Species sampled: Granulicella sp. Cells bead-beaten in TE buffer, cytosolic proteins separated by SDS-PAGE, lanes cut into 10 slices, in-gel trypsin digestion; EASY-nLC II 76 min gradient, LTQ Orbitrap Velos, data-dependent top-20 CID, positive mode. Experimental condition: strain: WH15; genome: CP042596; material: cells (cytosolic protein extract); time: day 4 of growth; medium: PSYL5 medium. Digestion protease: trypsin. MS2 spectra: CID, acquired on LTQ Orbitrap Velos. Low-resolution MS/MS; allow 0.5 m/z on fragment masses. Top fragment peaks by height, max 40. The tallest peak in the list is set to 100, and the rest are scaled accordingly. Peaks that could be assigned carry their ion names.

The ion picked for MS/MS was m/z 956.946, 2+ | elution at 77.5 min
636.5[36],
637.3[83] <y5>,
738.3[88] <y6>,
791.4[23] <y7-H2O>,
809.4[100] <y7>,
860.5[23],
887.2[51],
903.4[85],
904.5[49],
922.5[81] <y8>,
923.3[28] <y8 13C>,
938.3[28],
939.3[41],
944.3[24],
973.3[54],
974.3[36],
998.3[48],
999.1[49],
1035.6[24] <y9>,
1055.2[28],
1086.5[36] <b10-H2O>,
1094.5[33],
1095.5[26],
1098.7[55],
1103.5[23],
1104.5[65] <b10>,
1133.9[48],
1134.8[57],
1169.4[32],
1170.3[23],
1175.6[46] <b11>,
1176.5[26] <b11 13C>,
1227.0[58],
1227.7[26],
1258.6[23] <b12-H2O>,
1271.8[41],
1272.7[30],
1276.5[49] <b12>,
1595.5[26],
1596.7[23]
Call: EGWTAFDALIATPDM(ox)MK 0.45; EGWTAFDALIATPDMM(ox)K 0.45
Source protein: Large ribosomal subunit protein uL1 (rplA, A0A4Q0T3A1)
Residues: 107-123